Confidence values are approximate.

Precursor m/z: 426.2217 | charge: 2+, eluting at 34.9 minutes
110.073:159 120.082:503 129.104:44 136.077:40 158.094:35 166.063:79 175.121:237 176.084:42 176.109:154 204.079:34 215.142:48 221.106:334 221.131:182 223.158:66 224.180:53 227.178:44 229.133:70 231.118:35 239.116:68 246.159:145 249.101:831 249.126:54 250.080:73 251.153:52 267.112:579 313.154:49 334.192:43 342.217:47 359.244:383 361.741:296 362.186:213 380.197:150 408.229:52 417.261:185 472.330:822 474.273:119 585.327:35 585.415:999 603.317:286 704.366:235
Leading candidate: FTEDALR
Reliability: 95%
Not ruled out: none in contention
Mods: none; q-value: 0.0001; Order not shown by the fragments: A5-L6
Peak labels:
  120.08 imm(F)
  359.24 y3+
  603.32 y5+
  175.12 y1+
  704.37 y6+
  221.13 a2+
  474.27 y4+
  249.13 b2+
  342.22 y3-NH3+
  231.12 b2-H2O+
  158.09 y1-NH3+

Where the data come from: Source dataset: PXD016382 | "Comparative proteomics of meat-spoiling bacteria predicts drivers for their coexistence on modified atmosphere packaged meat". Experimental condition: material: bacterial cells; medium: meat simulation medium; time: exponential growth phase. The sample was digested using trypsin. Instrument: Q Exactive HF-X (fragmentation by HCD).